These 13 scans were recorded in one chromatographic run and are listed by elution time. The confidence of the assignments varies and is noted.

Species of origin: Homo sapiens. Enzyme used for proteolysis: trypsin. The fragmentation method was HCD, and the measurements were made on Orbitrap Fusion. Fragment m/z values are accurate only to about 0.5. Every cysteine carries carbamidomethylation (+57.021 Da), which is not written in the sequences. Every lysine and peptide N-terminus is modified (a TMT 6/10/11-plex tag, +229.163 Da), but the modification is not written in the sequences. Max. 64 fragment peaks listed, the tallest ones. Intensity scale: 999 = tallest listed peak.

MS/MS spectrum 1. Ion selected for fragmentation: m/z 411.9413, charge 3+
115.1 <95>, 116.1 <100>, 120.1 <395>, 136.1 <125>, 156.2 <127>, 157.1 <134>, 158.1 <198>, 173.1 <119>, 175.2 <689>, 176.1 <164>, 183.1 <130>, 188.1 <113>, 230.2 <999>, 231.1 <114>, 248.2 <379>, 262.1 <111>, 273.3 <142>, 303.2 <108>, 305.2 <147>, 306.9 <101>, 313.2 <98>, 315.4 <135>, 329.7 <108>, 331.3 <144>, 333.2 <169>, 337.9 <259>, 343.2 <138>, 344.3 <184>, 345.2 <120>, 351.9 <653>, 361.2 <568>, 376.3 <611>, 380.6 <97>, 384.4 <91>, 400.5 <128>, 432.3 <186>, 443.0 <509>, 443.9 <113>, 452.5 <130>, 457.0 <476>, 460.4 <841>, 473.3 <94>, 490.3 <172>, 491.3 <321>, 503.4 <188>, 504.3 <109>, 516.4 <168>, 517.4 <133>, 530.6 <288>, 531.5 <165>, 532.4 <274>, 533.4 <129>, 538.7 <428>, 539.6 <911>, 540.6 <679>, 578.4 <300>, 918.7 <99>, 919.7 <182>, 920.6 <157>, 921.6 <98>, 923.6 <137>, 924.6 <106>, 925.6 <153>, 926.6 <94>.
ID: no reliable match
Neutral mass: 1232.802 Da

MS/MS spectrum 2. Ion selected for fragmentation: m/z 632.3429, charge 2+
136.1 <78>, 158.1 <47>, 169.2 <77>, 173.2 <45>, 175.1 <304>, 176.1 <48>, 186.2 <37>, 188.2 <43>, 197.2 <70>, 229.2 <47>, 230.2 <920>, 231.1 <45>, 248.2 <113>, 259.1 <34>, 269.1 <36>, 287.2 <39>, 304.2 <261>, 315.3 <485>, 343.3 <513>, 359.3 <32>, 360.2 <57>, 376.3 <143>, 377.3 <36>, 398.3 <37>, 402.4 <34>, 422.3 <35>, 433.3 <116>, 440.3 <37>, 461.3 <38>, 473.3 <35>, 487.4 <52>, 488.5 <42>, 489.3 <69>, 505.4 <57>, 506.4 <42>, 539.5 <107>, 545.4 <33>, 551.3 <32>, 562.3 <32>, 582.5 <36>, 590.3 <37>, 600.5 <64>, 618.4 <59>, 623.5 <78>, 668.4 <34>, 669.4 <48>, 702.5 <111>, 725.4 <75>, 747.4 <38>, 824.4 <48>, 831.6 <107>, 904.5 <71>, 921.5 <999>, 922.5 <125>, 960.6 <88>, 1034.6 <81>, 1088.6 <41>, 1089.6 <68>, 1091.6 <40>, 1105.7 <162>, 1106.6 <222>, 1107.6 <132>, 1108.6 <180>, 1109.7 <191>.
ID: IPVYEEER (confidence 0.99)
Source protein: Metal transporter CNNM3 (CNNM3, Q8NE01); Residues: 349-356; Taxon: Homo sapiens; Neutral mass: 1262.671 Da
Peaks accounted for: Imm-Y at 136.1, y1-NH3 at 158.1, y1 at 175.1, y2-NH3 at 287.2, y2 at 304.2, a1 at 315.3, b1 at 343.3, b2-H2O at 422.3, y3 at 433.3, b2 at 440.3, y7 2+ at 461.3, b3 at 539.5, y4 at 562.3, precursor-H2O 2+ at 623.5, b4 at 702.5, y5 at 725.4, y6 at 824.4, b5 at 831.6, y7-NH3 at 904.5, y7 at 921.5, y7 iso1 at 922.5, b6 at 960.6, b7 at 1089.6

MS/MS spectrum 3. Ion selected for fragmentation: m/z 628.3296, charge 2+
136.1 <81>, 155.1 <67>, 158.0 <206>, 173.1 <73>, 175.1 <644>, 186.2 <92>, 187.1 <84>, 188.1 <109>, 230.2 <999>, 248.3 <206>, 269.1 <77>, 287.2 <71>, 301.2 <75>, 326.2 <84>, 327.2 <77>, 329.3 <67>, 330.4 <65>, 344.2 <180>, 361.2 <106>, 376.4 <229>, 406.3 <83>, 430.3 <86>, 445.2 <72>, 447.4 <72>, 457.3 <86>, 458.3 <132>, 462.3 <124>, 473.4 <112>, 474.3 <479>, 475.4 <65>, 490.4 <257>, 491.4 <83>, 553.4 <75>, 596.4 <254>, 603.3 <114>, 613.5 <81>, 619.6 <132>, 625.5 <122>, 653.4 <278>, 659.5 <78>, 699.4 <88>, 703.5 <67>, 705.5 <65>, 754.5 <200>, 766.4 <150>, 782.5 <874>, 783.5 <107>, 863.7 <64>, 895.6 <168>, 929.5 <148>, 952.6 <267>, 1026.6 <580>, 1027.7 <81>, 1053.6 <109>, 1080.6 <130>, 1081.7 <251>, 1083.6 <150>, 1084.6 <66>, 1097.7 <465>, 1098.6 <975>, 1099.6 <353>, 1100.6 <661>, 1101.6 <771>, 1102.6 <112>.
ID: no reliable match
Neutral mass: 1254.645 Da

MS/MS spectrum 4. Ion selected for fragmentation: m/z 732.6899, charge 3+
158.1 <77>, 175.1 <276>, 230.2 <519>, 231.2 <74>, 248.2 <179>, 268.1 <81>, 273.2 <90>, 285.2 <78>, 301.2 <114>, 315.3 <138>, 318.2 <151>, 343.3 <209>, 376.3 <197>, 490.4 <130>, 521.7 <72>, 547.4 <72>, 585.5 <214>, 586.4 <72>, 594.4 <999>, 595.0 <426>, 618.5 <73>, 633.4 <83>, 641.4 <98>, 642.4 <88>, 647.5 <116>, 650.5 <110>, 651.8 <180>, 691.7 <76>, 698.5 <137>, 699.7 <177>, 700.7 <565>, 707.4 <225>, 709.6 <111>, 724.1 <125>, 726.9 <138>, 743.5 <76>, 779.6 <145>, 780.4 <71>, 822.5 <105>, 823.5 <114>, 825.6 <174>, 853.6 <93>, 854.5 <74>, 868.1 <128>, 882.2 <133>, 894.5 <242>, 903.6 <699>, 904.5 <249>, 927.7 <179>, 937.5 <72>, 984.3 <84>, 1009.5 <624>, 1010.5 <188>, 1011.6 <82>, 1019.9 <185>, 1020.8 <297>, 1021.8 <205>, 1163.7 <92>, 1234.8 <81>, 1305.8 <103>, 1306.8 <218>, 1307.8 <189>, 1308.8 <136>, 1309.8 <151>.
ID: LFCEDDQRPVCLVCR (confidence 0.99)
Source protein: E3 ubiquitin-protein ligase TRIM4 (TRIM4, Q9C037); Residues: 96-110; Taxon: Homo sapiens; Neutral mass: 2195.048 Da
Peaks accounted for: y1-NH3 at 158.1, y1 at 175.1, a1 at 315.3, y2-NH3 at 318.2, b1 at 343.3, b2 at 490.4, y4 at 547.4, y9 2+ at 594.4, b8 2+ at 647.5, b3 at 650.5, y10 2+ at 651.8, y5 at 707.4, y11 2+ at 709.6, precursor-H2O 3+ at 726.9, b4 at 779.6, b4 iso1 at 780.4, b11 2+ at 825.6, b12 2+ at 882.2, b5 at 894.5, y7 at 903.6, y7 iso1 at 904.5, y14 2+ at 927.7, b6 at 1009.5, b6 iso1 at 1010.5

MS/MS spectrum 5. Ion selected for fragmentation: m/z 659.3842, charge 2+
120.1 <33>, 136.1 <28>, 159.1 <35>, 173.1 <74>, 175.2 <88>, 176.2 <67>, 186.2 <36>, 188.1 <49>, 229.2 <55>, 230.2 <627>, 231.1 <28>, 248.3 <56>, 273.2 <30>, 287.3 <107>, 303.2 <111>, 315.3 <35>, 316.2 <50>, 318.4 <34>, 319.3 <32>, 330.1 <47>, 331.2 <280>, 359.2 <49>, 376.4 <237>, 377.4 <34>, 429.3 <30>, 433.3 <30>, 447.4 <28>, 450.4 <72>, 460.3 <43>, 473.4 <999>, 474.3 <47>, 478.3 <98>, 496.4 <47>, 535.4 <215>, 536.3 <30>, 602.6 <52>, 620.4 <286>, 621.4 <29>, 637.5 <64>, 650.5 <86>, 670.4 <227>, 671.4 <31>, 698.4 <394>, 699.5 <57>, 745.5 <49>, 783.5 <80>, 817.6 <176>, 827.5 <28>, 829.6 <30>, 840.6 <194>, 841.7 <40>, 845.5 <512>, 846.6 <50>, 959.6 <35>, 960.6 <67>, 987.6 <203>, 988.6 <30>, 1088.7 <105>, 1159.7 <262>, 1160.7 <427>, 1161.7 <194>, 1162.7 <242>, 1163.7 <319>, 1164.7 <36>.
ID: TFGYFPK (confidence 0.99)
Source protein: Transport and Golgi organization protein 1 homolog (MIA3, Q5JRA6); Residues: 93-99; Taxon: Homo sapiens; Neutral mass: 1316.754 Da
Peaks accounted for: Imm-F at 120.1, Imm-Y at 136.1, a1 at 303.2, b1 at 331.2, y1-NH3 at 359.2, y1 at 376.4, y1 iso1 at 377.4, a2 at 450.4, b2-H2O at 460.3, y2 at 473.4, y2 iso1 at 474.3, b2 at 478.3, b3 at 535.4, b3 iso1 at 536.3, y3 at 620.4, y3 iso1 at 621.4, precursor-H2O 2+ at 650.5, a4 at 670.4, b4 at 698.4, b4 iso1 at 699.5, y4 at 783.5, a5 at 817.6, b5-H2O at 827.5, y5 at 840.6, y5 iso1 at 841.7, b5 at 845.5, b5 iso1 at 846.6, y6 at 987.6, y6 iso1 at 988.6

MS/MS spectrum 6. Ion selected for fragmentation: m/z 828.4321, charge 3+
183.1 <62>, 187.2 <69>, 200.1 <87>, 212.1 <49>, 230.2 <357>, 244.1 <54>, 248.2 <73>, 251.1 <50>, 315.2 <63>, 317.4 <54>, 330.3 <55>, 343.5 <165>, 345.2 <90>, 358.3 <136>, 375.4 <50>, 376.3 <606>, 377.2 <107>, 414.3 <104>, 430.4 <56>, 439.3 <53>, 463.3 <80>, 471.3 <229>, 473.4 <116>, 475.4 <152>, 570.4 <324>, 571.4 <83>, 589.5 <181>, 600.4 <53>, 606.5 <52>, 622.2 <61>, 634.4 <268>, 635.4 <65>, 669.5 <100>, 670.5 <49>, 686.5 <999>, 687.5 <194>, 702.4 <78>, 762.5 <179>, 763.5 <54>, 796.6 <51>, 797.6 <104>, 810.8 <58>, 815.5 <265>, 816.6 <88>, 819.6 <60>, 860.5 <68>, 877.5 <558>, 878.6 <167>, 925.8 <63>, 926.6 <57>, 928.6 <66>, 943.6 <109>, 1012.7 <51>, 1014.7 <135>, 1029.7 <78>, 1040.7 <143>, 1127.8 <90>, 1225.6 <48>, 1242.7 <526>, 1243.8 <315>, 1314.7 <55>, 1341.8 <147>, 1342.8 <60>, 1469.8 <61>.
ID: QLYQDYSDVQAQEPNVK (confidence 0.99)
Source protein: Centromere protein U (CENPU, Q71F23); Residues: 363-379; Taxon: Homo sapiens; Neutral mass: 2482.274 Da
Peaks accounted for: a1 at 330.3, b1 at 358.3, y1 at 376.3, y1 iso1 at 377.2, b2 at 471.3, y2 at 475.4, y3 at 589.5, a3 at 606.5, b3 at 634.4, b3 iso1 at 635.4, y4-NH3 at 669.5, y4-NH3 iso1 at 670.5, y4 at 686.5, y4 iso1 at 687.5, b4 at 762.5, b4 iso1 at 763.5, y5-H2O at 797.6, y5 at 815.5, y5 iso1 at 816.6, b5-NH3 at 860.5, b5 at 877.5, b5 iso1 at 878.6, y6 at 943.6, a6 at 1012.7, y7 at 1014.7, b6 at 1040.7, b7 at 1127.8, b8-NH3 at 1225.6, b8 at 1242.7, b8 iso1 at 1243.8, b9 at 1341.8, b9 iso1 at 1342.8, b10 at 1469.8

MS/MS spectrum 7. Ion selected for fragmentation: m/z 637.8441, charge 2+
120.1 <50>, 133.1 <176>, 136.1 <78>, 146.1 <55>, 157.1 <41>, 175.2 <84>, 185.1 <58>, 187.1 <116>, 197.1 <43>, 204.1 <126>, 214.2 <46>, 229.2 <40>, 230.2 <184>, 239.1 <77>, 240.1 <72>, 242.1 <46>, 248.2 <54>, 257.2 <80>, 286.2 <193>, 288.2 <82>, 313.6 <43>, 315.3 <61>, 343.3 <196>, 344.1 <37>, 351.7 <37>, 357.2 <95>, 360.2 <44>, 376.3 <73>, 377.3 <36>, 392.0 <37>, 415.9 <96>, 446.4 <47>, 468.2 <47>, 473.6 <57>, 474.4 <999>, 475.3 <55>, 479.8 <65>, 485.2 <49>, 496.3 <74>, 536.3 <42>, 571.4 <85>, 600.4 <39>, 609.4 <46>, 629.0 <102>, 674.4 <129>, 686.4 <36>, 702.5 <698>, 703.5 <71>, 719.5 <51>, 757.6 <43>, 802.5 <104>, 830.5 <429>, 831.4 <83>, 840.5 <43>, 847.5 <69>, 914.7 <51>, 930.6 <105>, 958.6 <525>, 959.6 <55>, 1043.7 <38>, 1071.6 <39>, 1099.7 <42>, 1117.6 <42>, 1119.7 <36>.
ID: LMPMQQIAN (confidence 0.98)
Source protein: Succinyl-CoA:3-ketoacid coenzyme A transferase 1, mitochondrial (OXCT1, P55809); Residues: 512-520; Taxon: Homo sapiens; Neutral mass: 1273.674 Da
Peaks accounted for: y1 at 133.1, y2-NH3 at 187.1, y2 at 204.1, a1 at 315.3, b1 at 343.3, a2 at 446.4, b2 at 474.4, b2 iso1 at 475.3, b3 at 571.4, precursor-H2O 2+ at 629.0, a4 at 674.4, y6-H2O at 686.4, b4 at 702.5, b4 iso1 at 703.5, a5 at 802.5, b5 at 830.5, b5 iso1 at 831.4, a6 at 930.6, b6 at 958.6, b6 iso1 at 959.6, a7 at 1043.7, b7 at 1071.6

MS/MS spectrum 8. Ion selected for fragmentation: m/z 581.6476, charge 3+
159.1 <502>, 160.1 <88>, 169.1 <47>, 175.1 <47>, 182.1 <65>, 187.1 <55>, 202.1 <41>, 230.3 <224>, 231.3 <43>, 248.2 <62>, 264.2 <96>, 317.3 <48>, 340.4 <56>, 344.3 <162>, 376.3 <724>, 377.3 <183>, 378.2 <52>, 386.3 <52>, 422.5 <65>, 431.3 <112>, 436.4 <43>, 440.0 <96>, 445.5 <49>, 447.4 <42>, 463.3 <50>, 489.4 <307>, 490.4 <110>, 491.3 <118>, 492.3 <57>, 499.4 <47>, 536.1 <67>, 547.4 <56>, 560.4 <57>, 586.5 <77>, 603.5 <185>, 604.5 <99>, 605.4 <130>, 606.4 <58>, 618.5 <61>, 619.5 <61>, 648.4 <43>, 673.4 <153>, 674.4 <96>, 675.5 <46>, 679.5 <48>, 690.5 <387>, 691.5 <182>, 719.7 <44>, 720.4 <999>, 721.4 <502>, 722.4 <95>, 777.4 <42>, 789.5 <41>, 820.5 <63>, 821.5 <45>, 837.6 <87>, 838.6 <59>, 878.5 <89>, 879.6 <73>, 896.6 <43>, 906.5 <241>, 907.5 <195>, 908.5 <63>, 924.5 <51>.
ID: NFNDWFSNIK (confidence 0.99)
Source protein: Nesprin-2 (SYNE2, Q8WXH0); Residues: 1846-1855; Taxon: Homo sapiens; Neutral mass: 1741.921 Da
Peaks accounted for: Imm-W at 159.1, b1 at 344.3, y1 at 376.3, y1 iso1 at 377.3, a2 at 463.3, y2 at 489.4, y2 iso1 at 490.4, b2 at 491.3, y3 at 603.5, b3 at 605.4, b3 iso1 at 606.4, y4-NH3 at 673.4, y4 at 690.5, y4 iso1 at 691.5, b4 at 720.4, b4 iso1 at 721.4, y5-NH3 at 820.5, y5 at 837.6, y5 iso1 at 838.6, b5 at 906.5

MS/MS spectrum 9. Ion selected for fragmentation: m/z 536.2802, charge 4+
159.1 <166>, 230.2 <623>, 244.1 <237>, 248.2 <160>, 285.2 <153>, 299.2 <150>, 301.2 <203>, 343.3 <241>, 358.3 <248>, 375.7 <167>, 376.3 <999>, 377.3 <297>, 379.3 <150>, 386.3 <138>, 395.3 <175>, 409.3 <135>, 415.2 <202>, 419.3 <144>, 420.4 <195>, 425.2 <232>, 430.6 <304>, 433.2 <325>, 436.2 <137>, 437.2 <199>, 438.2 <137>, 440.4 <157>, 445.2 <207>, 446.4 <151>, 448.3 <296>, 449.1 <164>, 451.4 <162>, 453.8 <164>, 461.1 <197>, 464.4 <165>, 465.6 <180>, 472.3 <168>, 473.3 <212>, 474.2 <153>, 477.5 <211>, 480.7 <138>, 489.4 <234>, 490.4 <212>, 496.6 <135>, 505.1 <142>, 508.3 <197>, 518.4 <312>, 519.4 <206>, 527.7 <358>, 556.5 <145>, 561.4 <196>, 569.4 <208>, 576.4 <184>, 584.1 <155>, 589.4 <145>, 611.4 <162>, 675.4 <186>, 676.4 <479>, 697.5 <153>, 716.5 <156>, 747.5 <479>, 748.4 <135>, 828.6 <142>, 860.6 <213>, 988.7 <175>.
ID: no peptide assigned
Neutral mass: 2141.092 Da

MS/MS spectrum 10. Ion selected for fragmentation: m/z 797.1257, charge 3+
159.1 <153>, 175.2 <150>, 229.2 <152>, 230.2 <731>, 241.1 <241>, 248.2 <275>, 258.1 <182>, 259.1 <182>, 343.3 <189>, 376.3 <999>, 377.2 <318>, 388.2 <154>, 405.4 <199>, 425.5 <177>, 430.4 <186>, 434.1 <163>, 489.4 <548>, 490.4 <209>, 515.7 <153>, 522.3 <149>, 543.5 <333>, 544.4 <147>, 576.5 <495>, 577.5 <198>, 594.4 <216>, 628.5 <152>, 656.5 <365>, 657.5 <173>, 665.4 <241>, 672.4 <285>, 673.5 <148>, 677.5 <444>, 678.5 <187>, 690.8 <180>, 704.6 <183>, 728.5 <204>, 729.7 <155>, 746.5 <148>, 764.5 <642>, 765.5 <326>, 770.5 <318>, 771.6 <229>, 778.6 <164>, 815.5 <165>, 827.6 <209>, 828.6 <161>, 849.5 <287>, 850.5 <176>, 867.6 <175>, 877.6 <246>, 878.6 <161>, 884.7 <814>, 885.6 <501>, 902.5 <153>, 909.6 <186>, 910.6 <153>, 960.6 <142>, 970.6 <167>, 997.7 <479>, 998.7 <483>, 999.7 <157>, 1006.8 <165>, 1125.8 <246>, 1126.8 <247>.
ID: LSLLNGGLQEEELSTSLK (confidence 0.99)
Source protein: Kinesin-like protein KIF20A (KIF20A, O95235); Residues: 225-242; Taxon: Homo sapiens; Neutral mass: 2388.355 Da
Peaks accounted for: b1 at 343.3, y1 at 376.3, y1 iso1 at 377.2, b2 at 430.4, y2 at 489.4, y2 iso1 at 490.4, b3 at 543.5, b3 iso1 at 544.4, y3 at 576.5, y3 iso1 at 577.5, b4 at 656.5, b4 iso1 at 657.5, y4 at 677.5, y4 iso1 at 678.5, y5 at 764.5, y5 iso1 at 765.5, b5 at 770.5, b6 at 827.6, y14 2+ or b7-NH3 at 867.6, y6 at 877.6, y6 iso1 at 878.6, b7 at 884.7, b7 iso1 at 885.6, b8 at 997.7, b17-H2O 2+ at 998.7, b9 at 1125.8

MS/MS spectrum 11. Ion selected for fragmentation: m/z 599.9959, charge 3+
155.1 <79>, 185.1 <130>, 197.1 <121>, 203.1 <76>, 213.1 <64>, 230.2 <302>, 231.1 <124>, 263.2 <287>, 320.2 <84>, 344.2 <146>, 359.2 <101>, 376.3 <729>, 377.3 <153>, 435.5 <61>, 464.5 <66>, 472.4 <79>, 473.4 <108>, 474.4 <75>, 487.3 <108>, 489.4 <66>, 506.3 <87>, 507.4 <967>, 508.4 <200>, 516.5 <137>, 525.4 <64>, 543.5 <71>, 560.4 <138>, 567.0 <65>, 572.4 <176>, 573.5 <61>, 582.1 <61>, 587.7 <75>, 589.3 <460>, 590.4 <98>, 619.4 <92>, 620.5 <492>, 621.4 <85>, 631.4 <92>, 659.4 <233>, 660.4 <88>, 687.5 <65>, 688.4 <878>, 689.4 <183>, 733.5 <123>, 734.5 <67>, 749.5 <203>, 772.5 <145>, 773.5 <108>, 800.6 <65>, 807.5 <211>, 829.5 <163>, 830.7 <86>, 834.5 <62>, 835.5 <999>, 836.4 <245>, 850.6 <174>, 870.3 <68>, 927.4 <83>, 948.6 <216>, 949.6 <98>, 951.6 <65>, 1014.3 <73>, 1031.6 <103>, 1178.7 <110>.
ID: EDDVFLTELMK (confidence 0.99)
Source protein: Rabankyrin-5 (ANKFY1, Q9P2R3); Residues: 130-140; Taxon: Homo sapiens; Neutral mass: 1796.966 Da
Peaks accounted for: b1 at 359.2, y1 at 376.3, y1 iso1 at 377.3, y6-H2O 2+ at 473.4, y2-H2O at 489.4, y2 at 507.4, y2 iso1 at 508.4, b7-H2O 2+ at 516.5, b7 2+ at 525.4, b3 at 589.3, b3 iso1 at 590.4, y3 at 620.5, y3 iso1 at 621.4, b4 at 688.4, b4 iso1 at 689.4, y4 at 749.5, b5 at 835.5, b5 iso1 at 836.4, y5 at 850.6, b6 at 948.6, b6 iso1 at 949.6, b7-H2O at 1031.6, b8 at 1178.7

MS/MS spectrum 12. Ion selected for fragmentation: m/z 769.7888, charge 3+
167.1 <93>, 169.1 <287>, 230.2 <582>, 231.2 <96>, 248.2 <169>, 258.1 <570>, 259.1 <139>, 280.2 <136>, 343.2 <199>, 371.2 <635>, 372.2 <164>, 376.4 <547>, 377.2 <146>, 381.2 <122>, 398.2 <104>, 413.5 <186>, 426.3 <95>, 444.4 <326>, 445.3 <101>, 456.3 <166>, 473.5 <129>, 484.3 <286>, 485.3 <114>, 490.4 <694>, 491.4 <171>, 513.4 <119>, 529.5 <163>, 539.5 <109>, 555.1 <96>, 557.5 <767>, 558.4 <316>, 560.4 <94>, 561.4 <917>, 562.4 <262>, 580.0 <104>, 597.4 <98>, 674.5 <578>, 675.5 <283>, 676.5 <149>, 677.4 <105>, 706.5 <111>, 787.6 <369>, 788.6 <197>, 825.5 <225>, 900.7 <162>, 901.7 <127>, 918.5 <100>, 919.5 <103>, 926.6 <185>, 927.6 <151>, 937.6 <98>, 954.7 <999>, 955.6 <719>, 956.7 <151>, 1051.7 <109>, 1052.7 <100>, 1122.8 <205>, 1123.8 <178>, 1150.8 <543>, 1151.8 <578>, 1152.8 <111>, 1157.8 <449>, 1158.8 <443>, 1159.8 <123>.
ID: LTLPNGEPVPCLLLANK (confidence 0.99)
Source protein: Ras-related protein Rab-7L1 (RAB29, O14966); Residues: 110-126; Taxon: Homo sapiens; Neutral mass: 2306.345 Da
Peaks accounted for: b1 at 343.2, y1 at 376.4, y1 iso1 at 377.2, b2-H2O at 426.3, b2 at 444.4, b2 iso1 at 445.3, y2 at 490.4, y2 iso1 at 491.4, a3 at 529.5, b3-H2O at 539.5, b3 at 557.5, b3 iso1 at 558.4, y3 at 561.4, y3 iso1 at 562.4, y4 at 674.5, y4 iso1 at 675.5, y5 at 787.6, y5 iso1 at 788.6, b6 at 825.5, y6 at 900.7, a7 at 926.6, b7-NH3 at 937.6, b7 at 954.7, b7 iso1 at 955.6, b8 at 1051.7, b9 at 1150.8, y8 at 1157.8

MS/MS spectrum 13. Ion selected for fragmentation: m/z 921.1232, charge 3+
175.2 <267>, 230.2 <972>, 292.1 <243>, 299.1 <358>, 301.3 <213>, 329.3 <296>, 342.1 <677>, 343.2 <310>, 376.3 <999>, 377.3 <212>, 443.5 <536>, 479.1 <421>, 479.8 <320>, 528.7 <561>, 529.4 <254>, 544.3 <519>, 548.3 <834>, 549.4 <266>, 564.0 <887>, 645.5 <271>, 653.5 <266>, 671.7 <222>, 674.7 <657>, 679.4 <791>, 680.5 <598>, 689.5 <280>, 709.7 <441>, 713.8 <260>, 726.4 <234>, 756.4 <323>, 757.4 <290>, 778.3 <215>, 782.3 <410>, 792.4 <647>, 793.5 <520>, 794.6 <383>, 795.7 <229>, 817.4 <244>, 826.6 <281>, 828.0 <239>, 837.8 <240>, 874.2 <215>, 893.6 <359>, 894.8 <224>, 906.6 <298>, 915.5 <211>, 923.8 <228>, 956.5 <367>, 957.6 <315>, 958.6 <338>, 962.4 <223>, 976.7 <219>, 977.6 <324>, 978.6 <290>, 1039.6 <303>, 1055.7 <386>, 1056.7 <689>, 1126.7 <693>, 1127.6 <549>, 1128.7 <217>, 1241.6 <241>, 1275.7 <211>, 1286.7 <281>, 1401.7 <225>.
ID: no peptide assigned
Neutral mass: 2760.348 Da